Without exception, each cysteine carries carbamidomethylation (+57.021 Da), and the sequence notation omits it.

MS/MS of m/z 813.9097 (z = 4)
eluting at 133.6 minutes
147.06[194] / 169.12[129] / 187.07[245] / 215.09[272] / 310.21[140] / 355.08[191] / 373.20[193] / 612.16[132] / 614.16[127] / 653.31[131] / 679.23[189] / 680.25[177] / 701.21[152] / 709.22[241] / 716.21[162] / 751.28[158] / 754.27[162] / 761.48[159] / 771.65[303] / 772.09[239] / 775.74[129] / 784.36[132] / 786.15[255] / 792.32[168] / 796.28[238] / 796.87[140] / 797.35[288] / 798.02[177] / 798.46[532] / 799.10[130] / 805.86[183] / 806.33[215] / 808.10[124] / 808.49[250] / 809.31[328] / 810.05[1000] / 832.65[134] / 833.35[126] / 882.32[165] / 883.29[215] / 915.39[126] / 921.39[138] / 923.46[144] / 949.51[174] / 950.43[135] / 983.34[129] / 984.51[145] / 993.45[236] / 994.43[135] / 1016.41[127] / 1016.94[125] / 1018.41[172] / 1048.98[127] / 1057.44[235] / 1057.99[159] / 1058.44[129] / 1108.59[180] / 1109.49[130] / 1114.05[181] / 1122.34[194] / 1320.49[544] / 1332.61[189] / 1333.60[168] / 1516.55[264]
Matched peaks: 147.06 y1+, 187.07 y3++, 373.20 y3+, 614.16 y5+, 761.48 y20+++, 775.74 b14++, 798.46 y21-H2O+++ or y21-NH3+++, 809.31 precursor-H2O++++, 832.65 b15++, 923.46 b25+++, 993.45 b27+++, 1016.41 y18++, 1320.49 b24++ or y23++
Best match: IGHTGM[Oxidation]ETEHIVDNILAVSEM[Oxidation]LSEKLPEK (0.90)
Modified residues: oxidation on M6 and oxidation on M21
Molecular formula: C139H230N36O49S2
Theoretical neutral mass: 3251.6054 Da
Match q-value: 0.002
Species: Mus musculus
Stretches of unproven order: I1-E9, H10-I11, V12-N14, L16-E24

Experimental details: The sample was taken from Mus musculus. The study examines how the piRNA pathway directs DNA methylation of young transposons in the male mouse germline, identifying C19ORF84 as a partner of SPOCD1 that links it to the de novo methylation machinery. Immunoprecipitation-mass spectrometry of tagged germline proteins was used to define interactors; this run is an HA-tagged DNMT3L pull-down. Proteolysis was carried out with trypsin. MS2 spectra: HCD, acquired on Orbitrap Fusion Lumos. Low-resolution MS/MS; allow 0.5 m/z on fragment masses.